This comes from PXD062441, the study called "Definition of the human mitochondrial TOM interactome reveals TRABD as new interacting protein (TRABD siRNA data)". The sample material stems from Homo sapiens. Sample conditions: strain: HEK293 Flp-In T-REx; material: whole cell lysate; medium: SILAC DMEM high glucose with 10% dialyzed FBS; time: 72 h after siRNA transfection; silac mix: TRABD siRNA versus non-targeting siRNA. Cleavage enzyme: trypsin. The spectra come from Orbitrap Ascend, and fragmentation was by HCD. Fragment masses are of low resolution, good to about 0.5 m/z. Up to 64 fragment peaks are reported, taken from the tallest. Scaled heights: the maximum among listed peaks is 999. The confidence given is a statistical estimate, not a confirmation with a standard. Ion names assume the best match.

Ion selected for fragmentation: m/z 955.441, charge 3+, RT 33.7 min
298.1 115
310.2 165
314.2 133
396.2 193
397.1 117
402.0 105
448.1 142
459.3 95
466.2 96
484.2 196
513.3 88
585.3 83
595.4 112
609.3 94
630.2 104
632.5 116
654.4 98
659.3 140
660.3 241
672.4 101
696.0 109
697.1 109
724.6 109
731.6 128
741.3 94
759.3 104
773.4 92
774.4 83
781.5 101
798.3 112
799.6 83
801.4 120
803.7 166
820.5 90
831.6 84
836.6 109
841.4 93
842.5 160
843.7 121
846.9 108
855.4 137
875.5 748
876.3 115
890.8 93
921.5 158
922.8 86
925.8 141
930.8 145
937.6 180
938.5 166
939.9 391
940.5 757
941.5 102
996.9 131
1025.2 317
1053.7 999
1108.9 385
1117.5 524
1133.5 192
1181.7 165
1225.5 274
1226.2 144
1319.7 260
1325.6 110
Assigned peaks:
* 1053.7 = y_22^2
* 940.5 = y_8
* 875.5 = y_18^2
* 1117.5 = y_23^2
* 939.9 = y_19^2
* 1108.9 = y_23-18^2
* 1025.2 = y_21^2
* 1225.5 = y_25^2
* 1319.7 = y_12 or y_27^2
* 484.2 = b_5-18
* 1133.5 = y_10
* 803.7 = y_16^2
* 310.2 = b_3-18
* 659.3 = y_5
* 855.4 = b_9-18
* 314.2 = y_2
* 996.9 = y_20^2
* 731.6 = y_14^2
* 696.0 = y_13^2
* 846.9 = y_17^2 or y_26^3
* 759.3 = b_7
* 941.5 = y_8+i
* 741.3 = b_7-18
* 773.4 = b_17^2
Suggested sequence: EPTSSEQGGLEGSGSAAGEGK[Label:13C(6)15N(2)]PALSEEER[Label:13C(6)15N(4)], probability 99%
Mods: a heavy SILAC label on K21 and a heavy SILAC label on R29
Source protein: UBX domain-containing protein 1 (UBXN1, Q04323)
Position in protein: 63-91
Species: Homo sapiens
Observed mass: 2863.301 Da
Order taken from the database: E1-S4, S5-E6, G12-S13, G14-S15, G18-E19, G20-K21, P22-L24, S25-E27, E28-R29